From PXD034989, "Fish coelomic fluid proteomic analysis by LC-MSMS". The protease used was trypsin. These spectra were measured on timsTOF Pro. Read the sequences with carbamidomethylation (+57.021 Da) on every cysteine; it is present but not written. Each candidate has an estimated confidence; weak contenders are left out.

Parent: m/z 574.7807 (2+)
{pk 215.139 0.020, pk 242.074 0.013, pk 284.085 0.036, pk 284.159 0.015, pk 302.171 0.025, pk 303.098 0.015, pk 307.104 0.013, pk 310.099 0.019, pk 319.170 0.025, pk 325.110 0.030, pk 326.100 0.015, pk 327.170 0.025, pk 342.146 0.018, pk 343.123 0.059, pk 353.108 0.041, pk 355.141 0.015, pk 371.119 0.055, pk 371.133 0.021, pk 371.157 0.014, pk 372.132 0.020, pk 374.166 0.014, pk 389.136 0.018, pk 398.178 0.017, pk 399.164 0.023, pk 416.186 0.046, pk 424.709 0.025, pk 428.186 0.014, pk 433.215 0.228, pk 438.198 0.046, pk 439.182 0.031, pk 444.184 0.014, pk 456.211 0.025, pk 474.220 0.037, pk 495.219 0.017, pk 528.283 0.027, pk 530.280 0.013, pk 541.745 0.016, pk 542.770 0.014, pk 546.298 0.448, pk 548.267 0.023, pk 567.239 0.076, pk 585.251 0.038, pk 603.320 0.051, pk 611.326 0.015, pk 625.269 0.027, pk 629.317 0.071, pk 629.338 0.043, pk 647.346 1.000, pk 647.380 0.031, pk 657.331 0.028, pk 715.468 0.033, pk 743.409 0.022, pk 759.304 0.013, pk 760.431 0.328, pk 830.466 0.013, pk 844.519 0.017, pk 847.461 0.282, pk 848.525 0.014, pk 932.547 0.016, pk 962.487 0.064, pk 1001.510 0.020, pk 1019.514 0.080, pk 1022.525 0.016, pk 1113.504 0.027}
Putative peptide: EGDSLTLNSGR
Probability correct: 0.90
Also possible: EGDSLTINSGR [0.10]
Modifications: none; Elemental formula: C45H77N15O20; Theoretical neutral mass: 1147.5469 Da; Intensity explained: 71%; Backbone bonds with an ion: 8 of 10; Stretches of unproven order: S9-R11
Peak assignments (best match): 647.346 -> y6, 546.298 -> y5, 760.431 -> y7, 847.461 -> y8, 433.215 -> y4, 1019.514 -> y10, 962.487 -> y9, 371.119 -> b4-H2O, 416.186 -> y4-NH3, 629.338 -> y6-H2O, 585.251 -> b6-H2O, 284.085 -> b3-H2O, 528.283 -> y5-H2O, 319.170 -> y3, 302.171 -> internal-SLT, 743.409 -> y7-NH3, 215.139 -> internal-LT, 284.159 -> internal-SLT-H2O